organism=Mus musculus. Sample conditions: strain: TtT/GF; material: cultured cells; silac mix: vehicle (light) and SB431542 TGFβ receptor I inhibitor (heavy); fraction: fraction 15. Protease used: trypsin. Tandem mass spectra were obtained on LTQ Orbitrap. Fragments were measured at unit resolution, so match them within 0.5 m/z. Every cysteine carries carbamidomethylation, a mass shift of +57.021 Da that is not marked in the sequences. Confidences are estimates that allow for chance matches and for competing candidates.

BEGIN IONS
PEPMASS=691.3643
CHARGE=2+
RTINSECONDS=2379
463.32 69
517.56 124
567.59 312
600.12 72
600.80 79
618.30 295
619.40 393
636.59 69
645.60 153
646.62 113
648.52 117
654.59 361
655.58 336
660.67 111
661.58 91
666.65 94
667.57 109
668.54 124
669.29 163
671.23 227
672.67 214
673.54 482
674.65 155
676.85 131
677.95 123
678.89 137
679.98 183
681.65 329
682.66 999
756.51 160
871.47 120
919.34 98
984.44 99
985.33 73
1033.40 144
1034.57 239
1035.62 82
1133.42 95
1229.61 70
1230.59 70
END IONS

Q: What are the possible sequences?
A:
1. FTVYDHGVNPVK[Label:13C(6)] (near certain)

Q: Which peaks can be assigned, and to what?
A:
y4	463.32
y6	619.40
y7	756.51
y8	871.47
y9	1034.57
y10++	567.59
y11++	618.30
b8	919.34
b9	1033.40
b11	1229.61
precursor-H2O++	682.66
y9 iso1	1035.62

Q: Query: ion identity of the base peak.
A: m/z 682.66 is precursor-H2O++: the whole peptide after loss of water.

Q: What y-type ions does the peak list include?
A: y4, y6, y7, y8, y9, y10 and y11.

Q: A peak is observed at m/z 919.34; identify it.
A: m/z 919.34 represents b8, namely the first 8 residues (FTVYDHGV), charge 1+.

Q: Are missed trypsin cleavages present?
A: Count: 0.